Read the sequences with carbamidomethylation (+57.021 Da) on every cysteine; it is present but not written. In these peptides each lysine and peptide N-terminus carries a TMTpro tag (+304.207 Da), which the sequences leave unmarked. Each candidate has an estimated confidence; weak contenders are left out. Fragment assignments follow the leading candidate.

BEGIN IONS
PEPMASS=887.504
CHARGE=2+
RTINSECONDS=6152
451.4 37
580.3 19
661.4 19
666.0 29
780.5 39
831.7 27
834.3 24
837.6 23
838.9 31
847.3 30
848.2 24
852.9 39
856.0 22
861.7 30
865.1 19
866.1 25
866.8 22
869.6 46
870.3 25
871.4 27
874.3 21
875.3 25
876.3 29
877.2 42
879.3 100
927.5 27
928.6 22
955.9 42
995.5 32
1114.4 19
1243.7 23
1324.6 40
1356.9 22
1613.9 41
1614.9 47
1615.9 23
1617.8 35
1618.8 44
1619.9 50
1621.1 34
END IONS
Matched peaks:
- 451.4: y1
- 580.3: y2
- 661.4: b3
- 780.5: y4
- 847.3: b4
- 927.5: y5
Best hit: NIEWFSIEK (almost certain)
Mods: only the fixed ones
Calculated monoisotopic mass: 1772.9958 Da
Explained intensity: 13%
Backbone bonds with an ion: 5 of 8
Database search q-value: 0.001
Source protein: m7GpppN-mRNA hydrolase (DCP2, Q8IU60)
Residues: 196-204
Protein's organism: Homo sapiens
Precursor neutral mass: 1772.993 Da
Order not fixed by the main ion series: N1-E3, S6-I7

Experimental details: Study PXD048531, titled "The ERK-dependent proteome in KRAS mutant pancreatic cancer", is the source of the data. The material is from Homo sapiens. Recorded for this sample: material: cultured cells; health: pancreatic ductal adenocarcinoma (KRAS mutant); extract: total peptides (global proteome); multiplexed conditions: SCH772984 1 uM vs vehicle (DMSO), 1 h and 24 h; fraction: 16. Digestion enzyme: trypsin. Spectra from Orbitrap Fusion Lumos, fragmentation method CID. Fragment tolerance: 0.5 m/z.